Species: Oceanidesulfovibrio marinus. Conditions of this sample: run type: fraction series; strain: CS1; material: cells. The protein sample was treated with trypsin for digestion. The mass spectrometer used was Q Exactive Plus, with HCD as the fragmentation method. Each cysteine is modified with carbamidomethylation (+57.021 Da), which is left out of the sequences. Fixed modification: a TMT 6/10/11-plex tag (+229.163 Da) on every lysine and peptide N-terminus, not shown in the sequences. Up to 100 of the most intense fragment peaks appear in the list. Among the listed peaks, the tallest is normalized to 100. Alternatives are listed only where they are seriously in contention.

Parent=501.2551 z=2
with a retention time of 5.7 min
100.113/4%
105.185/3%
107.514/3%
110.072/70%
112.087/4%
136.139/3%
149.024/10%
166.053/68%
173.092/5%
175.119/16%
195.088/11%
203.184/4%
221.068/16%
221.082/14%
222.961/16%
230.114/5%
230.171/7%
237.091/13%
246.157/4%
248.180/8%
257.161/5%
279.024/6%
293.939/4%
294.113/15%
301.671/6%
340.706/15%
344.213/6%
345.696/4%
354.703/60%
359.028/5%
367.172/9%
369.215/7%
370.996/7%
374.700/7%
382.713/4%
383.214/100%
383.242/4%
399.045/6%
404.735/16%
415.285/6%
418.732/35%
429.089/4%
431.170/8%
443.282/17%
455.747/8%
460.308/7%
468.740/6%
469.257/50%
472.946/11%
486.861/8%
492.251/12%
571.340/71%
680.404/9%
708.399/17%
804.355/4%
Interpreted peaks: 166.05 y1; 237.09 y2; 294.11 y3; 431.17 y4; 344.21 b1; 443.28 b2; 571.34 b3; 708.40 b4; 354.70 b4(2+); 383.21 b5(2+); 418.73 b6(2+); 173.09 y2-CH4SO; 230.11 y3-CH4SO; 367.17 y4-CH4SO; 345.70 b4-H2O(2+); 374.70 b5-NH3(2+); 415.29 a2; 680.40 a4; 469.26 p-CH4SO(2+); 492.25 p-H2O(2+); 195.09 internal HG; 110.07 immonium H; 230.17 tag ion
What it could be: {"NVQHGAM[+15.9949]": "99%"}
Monoisotopic mass: 1000.4963 Da
Precursor error: -0.7 ppm
Bond coverage: 6 of 6
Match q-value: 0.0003
Peptide ends: one end was not made by the enzyme
Order not fixed by the main ion series: none